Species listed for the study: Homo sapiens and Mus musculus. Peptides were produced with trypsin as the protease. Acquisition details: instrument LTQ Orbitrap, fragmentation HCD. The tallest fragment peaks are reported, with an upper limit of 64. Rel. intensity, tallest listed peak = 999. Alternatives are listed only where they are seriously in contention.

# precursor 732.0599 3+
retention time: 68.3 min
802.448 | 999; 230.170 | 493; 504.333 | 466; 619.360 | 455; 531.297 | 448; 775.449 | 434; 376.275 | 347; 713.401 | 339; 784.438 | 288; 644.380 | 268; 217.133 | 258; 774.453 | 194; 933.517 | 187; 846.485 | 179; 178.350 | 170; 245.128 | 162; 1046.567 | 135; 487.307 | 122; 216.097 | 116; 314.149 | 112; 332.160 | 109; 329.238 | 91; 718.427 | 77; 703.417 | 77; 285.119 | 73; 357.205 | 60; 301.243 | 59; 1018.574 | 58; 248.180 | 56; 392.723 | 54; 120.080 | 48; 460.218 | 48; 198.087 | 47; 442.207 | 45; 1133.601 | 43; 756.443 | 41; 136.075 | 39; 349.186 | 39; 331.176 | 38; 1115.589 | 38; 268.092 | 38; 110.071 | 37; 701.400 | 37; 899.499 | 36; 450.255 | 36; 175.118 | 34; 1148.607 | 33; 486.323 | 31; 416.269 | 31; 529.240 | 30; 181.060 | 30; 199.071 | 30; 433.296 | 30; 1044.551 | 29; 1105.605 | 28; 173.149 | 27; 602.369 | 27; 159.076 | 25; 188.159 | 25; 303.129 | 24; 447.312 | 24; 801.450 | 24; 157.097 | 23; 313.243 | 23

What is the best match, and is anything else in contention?
(tmt)-VSDLSAPFSQSAGVDQK(tmt)
Reliability: secure
Other possibilities: none

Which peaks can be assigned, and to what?
376.28  y1 +K(tmt)
504.33  y2 +Q
619.36  y3 +D
718.43  y4 +V
775.45  y5 +G
846.49  y6 +A
933.52  y7 +S
1148.61  y9 +SQ
329.24  b1 +(tmt)-V
416.27  b2 +S
531.30  b3 +D
644.38  b4 +L
802.45  b6 +SA
899.50  b7 +P
1046.57  b8 +F
1133.60  b9 +S
486.32  y2-H2O
487.31  y2-NH3
701.40  y4-NH3
1044.55  y8-NH3
713.40  b5-H2O
784.44  b6-H2O
1115.59  b9-H2O
301.24  a1
774.45  a6
1018.57  a8
1105.61  a9
157.10  int(GV)
159.08  int(SA)
198.09  int(SQ-H2O)
216.10  int(SQ)
217.13  int(PF-CO)
245.13  int(PF)
285.12  int(SQS-H2O)
303.13  int(SQS)
314.15  int(PFS-H2O)
332.16  int(PFS)
460.22  int(PFSQ)
120.08  imm. F
230.17  intact tag

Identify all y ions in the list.
y1, y2, y3, y4, y5, y6, y7 and y9.

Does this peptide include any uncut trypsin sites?
None.

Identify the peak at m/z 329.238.
It is b1 at m/z 329.238: the first residue (V), charge 1+.

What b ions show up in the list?
b1, b2, b3, b4, b6, b7, b8 and b9.